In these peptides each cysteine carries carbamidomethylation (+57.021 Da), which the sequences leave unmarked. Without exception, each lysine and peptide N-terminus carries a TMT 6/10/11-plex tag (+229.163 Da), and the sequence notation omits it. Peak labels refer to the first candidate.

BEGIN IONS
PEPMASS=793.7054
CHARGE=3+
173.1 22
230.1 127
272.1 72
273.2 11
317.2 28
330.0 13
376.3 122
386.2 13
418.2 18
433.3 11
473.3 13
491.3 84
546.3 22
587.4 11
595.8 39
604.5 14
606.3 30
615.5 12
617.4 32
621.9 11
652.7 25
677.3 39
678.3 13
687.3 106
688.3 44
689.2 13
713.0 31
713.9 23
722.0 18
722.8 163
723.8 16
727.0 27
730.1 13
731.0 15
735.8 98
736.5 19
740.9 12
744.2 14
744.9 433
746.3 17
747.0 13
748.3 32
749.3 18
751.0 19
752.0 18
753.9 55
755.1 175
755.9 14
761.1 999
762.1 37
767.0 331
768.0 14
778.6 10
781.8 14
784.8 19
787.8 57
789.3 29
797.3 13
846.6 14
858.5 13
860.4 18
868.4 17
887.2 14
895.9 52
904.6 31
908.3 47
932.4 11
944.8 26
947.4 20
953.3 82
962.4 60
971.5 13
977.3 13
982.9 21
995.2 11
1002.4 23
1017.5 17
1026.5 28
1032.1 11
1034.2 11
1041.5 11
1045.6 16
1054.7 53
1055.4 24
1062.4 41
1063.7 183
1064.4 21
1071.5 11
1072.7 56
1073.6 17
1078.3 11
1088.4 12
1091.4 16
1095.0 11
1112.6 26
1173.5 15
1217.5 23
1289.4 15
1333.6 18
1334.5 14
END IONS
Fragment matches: y1 +K at 376.3; y2 +D at 491.3; y3 +D at 606.3; y4 +A at 677.3; y5 +A at 748.3; y6 +C at 908.3; b1 +S at 317.2; b4 +TQA at 617.4; b6 +AT at 789.3; b10 2+ at 595.8; b11 2+ +N at 652.7; b16 2+ at 944.8; b17 2+ +D at 1002.4; y17-H3PO4 2+ at 982.9; b12-H3PO4 2+ at 687.3; b13-H3PO4 2+ at 767.0; b16-H3PO4 2+ at 895.9; b17-H3PO4 2+ at 953.3; precursor-H3PO4 3+ at 761.1; y4 iso1 at 678.3; y5 iso1 at 749.3
Assignment: STQAATASSRNS[Phospho]CAADDK - 95%
Chemical formula: C85[13C]8H158N27[15N]2O39PS
Monoisotopic mass: 2378.0939 Da
Precursor mass error: +0.2 ppm
Explained intensity: 45%
Bond coverage: 11 of 17
Source protein: Glycine amidinotransferase, mitochondrial (GATM, P50440)
Organism: Homo sapiens
Measured neutral mass: 2378.094 Da
Order not shown by the fragments: T2-A4, A5-T6, A7-R10

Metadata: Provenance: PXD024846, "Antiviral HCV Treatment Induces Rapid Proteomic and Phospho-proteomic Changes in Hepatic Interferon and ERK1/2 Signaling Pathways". The sample material stems from Homo sapiens. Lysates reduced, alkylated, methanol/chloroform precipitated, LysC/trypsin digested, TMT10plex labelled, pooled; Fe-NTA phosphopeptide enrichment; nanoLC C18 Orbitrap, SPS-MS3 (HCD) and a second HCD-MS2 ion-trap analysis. Sample conditions: material: liver biopsy; clinical group: chronic hepatitis C virus infection; treatment: before and after direct-acting antiviral therapy mixed in TMT plex. Instrument of acquisition: Orbitrap Fusion. Fragment tolerance: 0.5 m/z.